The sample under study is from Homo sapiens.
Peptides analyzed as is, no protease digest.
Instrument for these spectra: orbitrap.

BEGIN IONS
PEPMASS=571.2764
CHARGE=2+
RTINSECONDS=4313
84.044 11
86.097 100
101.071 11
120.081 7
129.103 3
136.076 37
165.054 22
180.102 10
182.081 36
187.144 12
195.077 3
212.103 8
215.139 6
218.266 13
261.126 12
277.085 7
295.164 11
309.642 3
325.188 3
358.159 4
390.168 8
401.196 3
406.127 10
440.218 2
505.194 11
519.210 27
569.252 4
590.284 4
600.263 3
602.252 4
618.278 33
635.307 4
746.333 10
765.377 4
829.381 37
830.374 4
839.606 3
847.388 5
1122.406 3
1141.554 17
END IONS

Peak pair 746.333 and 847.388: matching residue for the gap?
It works out to 101.055, which fits threonine (T) (residue mass 101.048).

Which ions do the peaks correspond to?
y1 +Y 182.081 | y2 +L 295.164 | b2 +LM(ox) 261.126 | b3 +E 390.168 | b4 +E 519.210 | b5 +V 618.278 | b6 +Q 746.333 | b7 +T 847.388 | b5-H2O 600.263 | b7-H2O 829.381 | a5 590.284 | int(TL-CO) 187.144 | int(TL) 215.139 | int(M(ox)E) 277.085 | int(EEV) 358.159 | int(M(ox)EE) 406.127 | int(M(ox)EEV) 505.194 | immonium E-H2O 84.044 | immonium L/I 86.097 | immonium Q 101.071 | immonium Y 136.076

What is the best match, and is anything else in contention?
LM(ox)EEVQTLY
Confidence: 99%

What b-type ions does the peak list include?
b2, b3, b4, b5, b6 and b7.

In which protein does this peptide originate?
Influenza virus NS1A-binding protein (IVNS1ABP, Q9Y6Y0), residues 216 to 224.

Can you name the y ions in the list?
y1 and y2.

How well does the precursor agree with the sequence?
The deviation from the calculated m/z of 571.2759 is +0.8 ppm.